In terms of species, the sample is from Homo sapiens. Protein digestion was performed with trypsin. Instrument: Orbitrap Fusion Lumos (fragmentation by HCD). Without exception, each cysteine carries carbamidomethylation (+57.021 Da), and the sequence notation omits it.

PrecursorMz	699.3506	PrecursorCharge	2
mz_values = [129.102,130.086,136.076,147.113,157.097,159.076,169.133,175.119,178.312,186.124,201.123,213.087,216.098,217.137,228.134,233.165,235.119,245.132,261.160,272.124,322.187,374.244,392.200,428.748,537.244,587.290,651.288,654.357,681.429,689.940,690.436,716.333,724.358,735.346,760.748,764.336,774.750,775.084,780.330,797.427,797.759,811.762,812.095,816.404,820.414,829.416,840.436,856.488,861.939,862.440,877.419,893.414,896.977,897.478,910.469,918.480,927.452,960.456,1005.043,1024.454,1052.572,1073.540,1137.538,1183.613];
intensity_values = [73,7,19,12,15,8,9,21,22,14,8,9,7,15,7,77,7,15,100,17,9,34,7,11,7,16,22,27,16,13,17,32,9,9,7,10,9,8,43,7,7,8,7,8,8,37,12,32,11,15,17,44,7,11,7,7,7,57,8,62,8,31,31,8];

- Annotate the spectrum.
  y1 = 175.119 | y4 = 537.244 | y5 = 651.288 | y6 = 780.330 | y7 = 893.414 | y8 = 1024.454 | y9 = 1137.538 | b2 = 261.160 | b3 = 374.244 | y5-CH4SO = 587.290 | y6-CH4SO = 716.333 | y7-CH4SO = 829.416 | y8-CH4SO = 960.456 | y9-CH4SO = 1073.540 | a2 = 233.165 | FIM internal = 392.200

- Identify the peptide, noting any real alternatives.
  LFIMLENSQM(+15.99)R - high, 99%

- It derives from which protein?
  Pentraxin-related protein PTX3 (PTX3, P26022), residues 59 to 69.